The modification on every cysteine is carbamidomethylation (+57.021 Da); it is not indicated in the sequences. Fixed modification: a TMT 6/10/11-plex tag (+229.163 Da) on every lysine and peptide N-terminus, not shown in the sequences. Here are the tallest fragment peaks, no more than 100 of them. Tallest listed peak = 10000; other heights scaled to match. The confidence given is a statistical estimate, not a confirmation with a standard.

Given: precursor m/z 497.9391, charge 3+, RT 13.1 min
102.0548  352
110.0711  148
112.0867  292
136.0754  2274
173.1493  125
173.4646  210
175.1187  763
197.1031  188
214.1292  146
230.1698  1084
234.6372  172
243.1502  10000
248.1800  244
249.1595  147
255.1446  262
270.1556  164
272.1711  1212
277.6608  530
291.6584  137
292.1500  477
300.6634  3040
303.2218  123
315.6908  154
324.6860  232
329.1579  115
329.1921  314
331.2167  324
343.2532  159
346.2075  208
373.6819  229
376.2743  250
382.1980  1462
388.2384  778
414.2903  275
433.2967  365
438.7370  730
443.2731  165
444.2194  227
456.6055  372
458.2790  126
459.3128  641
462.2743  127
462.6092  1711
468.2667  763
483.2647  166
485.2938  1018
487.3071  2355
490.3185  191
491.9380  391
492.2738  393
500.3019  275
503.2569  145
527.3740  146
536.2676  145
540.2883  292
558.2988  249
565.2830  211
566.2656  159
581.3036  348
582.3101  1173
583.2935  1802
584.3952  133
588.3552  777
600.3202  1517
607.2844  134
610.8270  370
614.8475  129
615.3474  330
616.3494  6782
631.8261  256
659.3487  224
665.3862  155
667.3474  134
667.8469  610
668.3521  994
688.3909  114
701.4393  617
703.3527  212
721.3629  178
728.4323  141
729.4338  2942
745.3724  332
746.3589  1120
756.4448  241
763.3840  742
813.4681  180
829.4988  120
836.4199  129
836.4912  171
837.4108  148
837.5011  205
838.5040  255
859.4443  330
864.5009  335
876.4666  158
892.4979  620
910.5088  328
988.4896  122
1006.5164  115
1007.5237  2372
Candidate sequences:
1. TGVELYN(deam)GRPR 99%
Modifications: deamidation on N7
Matched intensity: 77%
Backbone bonds with an ion: 9 of 10
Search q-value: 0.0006
Species: Chaetomium thermophilum
Precursor neutral mass: 1490.795 Da
Order not shown by the fragments: G8-R9
Ions assigned: 175.1187 is y1, 272.1711 is y2, 485.2938 is y4, 243.1502 is y4++, 600.3202 is y5, 300.6634 is y5++, 763.3840 is y6, 382.1980 is y6++, 876.4666 is y7, 438.7370 is y7++, 503.2569 is y8++, 581.3036 is y10++, 331.2167 is b1, 388.2384 is b2, 487.3071 is b3, 616.3494 is b4, 729.4338 is b5, 892.4979 is b6, 1007.5237 is b7, 610.8270 is b9++, 659.3487 is b10++, 255.1446 is y2-NH3, 468.2667 is y4-NH3, 234.6372 is y4-NH3++, 583.2935 is y5-NH3, 292.1500 is y5-NH3++, 746.3589 is y6-NH3, 373.6819 is y6-NH3++, 859.4443 is y7-NH3, 988.4896 is y8-NH3, 303.2218 is a1, 459.3128 is a3, 588.3552 is a4, 701.4393 is a5, 864.5009 is a6, 491.9380 is prec-H2O+++, 214.1292 is int GR, 329.1579 is int N(deam)GR, 102.0548 is E immonium, 112.0867 is R-NH3 immonium, 136.0754 is Y immonium, 230.1698 is intact tag, 492.2738 is prec-H2O+++ 13C

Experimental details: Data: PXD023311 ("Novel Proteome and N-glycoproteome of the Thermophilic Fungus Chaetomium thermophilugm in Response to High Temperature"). In terms of species, the sample is from Thermochaetoides thermophila. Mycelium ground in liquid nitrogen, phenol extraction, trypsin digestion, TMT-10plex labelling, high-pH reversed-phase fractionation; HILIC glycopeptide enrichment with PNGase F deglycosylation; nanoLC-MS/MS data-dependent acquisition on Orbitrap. Sample details: strain: CGMCC 3.17990; material: mycelium; medium: CCM medium; time: 3 days growth; temperature: 30, 50 and 55 °C mixed in one TMT set; fraction: 2. The digestion used trypsin. Mass spectrometer Q Exactive Plus, fragmentation HCD.